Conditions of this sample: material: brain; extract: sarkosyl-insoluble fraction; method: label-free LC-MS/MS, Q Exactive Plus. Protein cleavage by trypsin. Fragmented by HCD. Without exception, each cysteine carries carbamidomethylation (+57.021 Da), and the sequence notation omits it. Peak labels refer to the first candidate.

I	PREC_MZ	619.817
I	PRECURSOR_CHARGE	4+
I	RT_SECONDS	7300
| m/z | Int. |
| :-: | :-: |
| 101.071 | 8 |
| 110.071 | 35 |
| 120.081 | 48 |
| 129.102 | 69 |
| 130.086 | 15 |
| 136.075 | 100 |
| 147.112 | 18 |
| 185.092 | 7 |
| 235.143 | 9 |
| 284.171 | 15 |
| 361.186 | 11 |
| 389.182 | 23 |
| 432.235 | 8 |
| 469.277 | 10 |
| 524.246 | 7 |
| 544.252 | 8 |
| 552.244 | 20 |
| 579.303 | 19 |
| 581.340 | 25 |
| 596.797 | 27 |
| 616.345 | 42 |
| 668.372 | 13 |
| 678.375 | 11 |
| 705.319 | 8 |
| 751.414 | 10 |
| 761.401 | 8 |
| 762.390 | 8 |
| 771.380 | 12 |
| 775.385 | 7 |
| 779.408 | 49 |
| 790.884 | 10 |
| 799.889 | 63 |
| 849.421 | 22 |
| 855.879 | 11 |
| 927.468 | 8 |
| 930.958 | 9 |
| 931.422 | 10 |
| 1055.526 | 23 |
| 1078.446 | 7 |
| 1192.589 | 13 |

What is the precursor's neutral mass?
With 1.00728 as the proton mass, (m/z − 1.00728) × 4 = 2475.239 Da.

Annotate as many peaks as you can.
147.11 (y1 +K); 284.17 (y2 +H); 581.34 (y5 +PSL); 668.37 (y6 +S); 927.47 (y8 +MQ); 1055.53 (y10 +GA); 1192.59 (y11 +H); 596.80 (y11++); 771.38 (y14++ +SYV); 799.89 (y15++ +G); 849.42 (y16++ +V); 930.96 (y17++ +Y); 469.28 (b5); 235.14 (b5++); 616.35 (b6 +F); 779.41 (b7 +Y); 775.39 (b15++); 129.10 (y1-H2O); 130.09 (y1-NH3); 790.88 (y15-H2O++); 761.40 (b7-H2O); 751.41 (a7); 185.09 (int PS); 389.18 (int PSGF); 552.24 (int PSGFY); 101.07 (immonium Q); 110.07 (immonium H); 120.08 (immonium F); 136.08 (immonium Y)

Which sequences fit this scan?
{"KVPSGFYVGSYVHGAMQSPSLHK": "99%"}

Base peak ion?
Peak m/z 136.075 -> immonium Y: the immonium ion of tyrosine.

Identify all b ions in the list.
b5, b6, b7 and b15.